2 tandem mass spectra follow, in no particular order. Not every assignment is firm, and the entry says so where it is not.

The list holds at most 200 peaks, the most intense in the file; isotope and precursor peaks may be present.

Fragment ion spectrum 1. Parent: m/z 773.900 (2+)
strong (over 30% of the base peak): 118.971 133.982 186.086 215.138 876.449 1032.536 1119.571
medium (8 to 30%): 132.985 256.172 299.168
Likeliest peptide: QGLNTLRAEVDAMK via the M+1 peak
Confidence: very weak
Could also be: QGLN[+0.9840]TLRAEVDAMK [very weak]
The extra dalton could be deamidation or an isotope peak.
Measured neutral mass: 1545.785 Da (M+1 peak)
Peak assignments, assuming the first: 1032.536 y9; 186.086 b2; 299.168 b3

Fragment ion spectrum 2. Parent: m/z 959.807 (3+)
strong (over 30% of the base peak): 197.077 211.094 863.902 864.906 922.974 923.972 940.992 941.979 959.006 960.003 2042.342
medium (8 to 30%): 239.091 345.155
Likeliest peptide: EVLELTTN[+0.9840]EIDVFELTSPFLDAHDK via the M+1 peak
Confidence: very weak
Could also be: EVLELTTNEIDVFELTSPFLDAHDK via the M+2 peak [very weak]
The extra dalton could be deamidation or an isotope peak.
Measured neutral mass: 2876.399 Da (M+1 peak)
Peak assignments, assuming the first: 923.972 y16++

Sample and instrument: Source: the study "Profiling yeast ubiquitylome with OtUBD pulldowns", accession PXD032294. Organism: Saccharomyces cerevisiae. Conditions of this sample: material: whole cell lysate, affinity pulldown eluate; medium: YPD; time: mid-exponential phase. enzyme=trypsin. The experiment used Q Exactive as its mass spectrometer.